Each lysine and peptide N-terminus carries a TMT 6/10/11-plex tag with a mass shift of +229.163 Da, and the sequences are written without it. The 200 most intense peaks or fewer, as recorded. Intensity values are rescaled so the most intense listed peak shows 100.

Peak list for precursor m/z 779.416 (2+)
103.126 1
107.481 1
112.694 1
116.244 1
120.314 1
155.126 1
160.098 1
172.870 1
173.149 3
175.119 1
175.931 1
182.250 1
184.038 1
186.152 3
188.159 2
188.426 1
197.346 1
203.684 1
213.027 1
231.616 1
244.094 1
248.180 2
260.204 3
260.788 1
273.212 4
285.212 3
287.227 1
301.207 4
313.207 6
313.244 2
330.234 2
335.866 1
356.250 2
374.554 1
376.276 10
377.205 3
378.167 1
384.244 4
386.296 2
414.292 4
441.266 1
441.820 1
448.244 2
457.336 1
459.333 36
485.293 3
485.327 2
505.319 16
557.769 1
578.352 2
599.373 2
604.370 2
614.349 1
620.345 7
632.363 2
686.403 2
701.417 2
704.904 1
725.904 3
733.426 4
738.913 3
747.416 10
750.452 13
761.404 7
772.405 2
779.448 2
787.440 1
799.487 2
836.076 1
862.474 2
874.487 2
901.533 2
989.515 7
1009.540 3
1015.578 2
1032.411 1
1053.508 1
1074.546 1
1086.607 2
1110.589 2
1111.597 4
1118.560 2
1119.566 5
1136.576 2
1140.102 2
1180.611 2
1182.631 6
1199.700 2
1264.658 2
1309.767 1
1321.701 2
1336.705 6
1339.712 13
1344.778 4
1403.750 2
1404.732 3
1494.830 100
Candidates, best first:
#1 M[+15.9949]ATFEIDEK, probability 90%
Mods: oxidation on M1
Theoretical neutral mass: 1556.8162 Da
Matched intensity: 22%
Fragment ions: 376.276: y(1), 377.205: b(1), 384.244: b(2)-CH4SO, 448.244: b(2), 485.293: b(3)-CH4SO, 505.319: y(2), 620.345: y(3), 632.363: b(4)-CH4SO, 733.426: y(4), 747.416: p-CH4SO++, 761.404: b(5)-CH4SO, 862.474: y(5), 874.487: b(6)-CH4SO, 989.515: b(7)-CH4SO, 1009.540: y(6), 1053.508: b(7), 1110.589: y(7), 1118.560: b(8)-CH4SO

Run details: The sample originates from Canis lupus familiaris. Sample conditions: strain: MDCK-II. The peptides result from digestion with trypsin. For these measurements the instrument was Orbitrap Fusion Lumos.